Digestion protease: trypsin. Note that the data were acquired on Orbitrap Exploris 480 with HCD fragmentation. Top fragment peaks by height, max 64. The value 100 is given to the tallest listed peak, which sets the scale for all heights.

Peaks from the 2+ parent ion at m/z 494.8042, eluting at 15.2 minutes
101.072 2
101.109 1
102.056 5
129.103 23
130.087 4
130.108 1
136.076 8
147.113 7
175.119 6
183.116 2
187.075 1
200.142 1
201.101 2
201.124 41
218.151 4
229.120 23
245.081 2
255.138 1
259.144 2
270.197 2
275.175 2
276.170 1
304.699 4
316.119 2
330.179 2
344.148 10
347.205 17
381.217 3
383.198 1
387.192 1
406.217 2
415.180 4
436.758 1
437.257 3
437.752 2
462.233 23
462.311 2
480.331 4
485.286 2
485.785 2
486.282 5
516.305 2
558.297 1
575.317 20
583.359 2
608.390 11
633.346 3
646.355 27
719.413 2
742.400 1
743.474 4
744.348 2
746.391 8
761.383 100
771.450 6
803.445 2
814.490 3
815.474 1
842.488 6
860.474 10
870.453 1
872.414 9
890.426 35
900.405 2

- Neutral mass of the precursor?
  987.594 Da, which is the difference m/z − 1.00728 multiplied by 2.

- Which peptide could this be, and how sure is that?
  RIPIQYAK (confidence 98%)

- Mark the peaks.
  y2-NH3 (201.124), y1-H2O (129.103), b5 (608.390), imm. Y (136.076), y1 (147.113), b6 (771.450), b7 (842.488), prec-NH3(2+) (486.282), y2 (218.151), y1-NH3 (130.087), b4 (480.331), b5(2+) (304.699), y3 (381.217), y6 (719.413), b2 (270.197), imm. Q (101.072), y2-H2O (200.142), y7-NH3 (815.474), imm. K (101.109), y4(2+) (255.138)